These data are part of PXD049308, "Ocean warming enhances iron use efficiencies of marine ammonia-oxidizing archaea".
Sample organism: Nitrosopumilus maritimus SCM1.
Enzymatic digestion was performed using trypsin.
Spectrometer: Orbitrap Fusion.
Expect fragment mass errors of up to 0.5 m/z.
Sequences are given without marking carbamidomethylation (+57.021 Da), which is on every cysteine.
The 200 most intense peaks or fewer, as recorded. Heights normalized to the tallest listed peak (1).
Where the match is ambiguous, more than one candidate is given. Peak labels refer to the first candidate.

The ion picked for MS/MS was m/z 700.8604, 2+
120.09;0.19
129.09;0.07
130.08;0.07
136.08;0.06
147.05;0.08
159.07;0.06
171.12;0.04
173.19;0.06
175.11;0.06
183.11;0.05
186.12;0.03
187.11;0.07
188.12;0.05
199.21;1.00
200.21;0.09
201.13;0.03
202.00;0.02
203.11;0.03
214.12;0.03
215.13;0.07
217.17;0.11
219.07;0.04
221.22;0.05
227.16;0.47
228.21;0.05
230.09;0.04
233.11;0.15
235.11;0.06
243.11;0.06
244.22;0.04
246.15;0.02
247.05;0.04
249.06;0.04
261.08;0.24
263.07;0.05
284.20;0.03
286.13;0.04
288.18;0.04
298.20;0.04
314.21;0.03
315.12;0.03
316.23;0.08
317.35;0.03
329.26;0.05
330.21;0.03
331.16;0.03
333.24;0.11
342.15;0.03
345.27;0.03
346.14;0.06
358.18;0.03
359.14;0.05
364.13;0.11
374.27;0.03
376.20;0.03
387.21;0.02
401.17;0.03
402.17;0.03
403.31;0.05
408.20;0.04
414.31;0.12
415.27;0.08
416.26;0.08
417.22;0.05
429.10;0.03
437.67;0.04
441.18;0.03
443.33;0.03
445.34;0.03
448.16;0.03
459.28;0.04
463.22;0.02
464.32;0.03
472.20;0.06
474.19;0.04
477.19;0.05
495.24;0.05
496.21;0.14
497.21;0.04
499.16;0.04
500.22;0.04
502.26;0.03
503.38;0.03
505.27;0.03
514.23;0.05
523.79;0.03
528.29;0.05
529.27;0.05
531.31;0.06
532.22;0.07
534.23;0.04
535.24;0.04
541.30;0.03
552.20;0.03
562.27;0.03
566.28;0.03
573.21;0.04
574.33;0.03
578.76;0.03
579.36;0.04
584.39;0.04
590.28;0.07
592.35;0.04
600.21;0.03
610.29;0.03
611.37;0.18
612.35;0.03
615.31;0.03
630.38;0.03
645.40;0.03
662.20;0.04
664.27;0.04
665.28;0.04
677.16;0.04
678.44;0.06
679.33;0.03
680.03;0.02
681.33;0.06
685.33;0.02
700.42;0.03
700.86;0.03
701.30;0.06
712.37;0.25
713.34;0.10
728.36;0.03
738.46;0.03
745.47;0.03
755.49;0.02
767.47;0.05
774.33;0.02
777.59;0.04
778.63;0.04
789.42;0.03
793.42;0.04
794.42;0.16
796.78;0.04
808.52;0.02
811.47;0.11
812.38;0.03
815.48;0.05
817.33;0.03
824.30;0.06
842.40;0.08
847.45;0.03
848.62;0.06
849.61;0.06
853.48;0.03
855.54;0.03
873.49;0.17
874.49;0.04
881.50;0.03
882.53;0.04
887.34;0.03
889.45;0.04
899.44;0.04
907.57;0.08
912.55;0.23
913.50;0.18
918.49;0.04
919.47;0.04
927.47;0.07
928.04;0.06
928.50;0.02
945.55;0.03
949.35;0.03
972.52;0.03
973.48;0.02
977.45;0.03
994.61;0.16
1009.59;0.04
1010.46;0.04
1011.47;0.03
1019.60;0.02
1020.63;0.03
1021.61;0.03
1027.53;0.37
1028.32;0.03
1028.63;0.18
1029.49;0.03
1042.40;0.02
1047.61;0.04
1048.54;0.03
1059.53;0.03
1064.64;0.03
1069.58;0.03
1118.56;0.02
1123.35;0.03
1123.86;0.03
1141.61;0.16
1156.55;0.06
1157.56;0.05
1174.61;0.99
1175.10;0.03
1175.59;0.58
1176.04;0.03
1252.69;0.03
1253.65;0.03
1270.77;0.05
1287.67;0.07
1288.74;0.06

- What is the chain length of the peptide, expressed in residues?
  11 residues in total.

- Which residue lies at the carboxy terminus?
  K, that is, lysine.

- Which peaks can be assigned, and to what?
  199.21  a2
1174.61  y9
227.16  b2
1027.53  y8
712.37  y5
912.55  y7
120.09  imm. F
611.37  y4
794.42  y6-17
496.21  y3
811.47  y6
333.24  y2
713.34  y5 iso1
147.05  y1
1287.67  y10
590.28  b5
136.08  imm. Y
1288.74  y10 iso1
1156.55  y9-18
497.21  y3 iso1
793.42  y6-18
612.35  y4 iso1
374.27  b3
812.38  y6 iso1

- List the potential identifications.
  1. IIFDTVTDYWK	99%

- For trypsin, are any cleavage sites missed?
  Zero.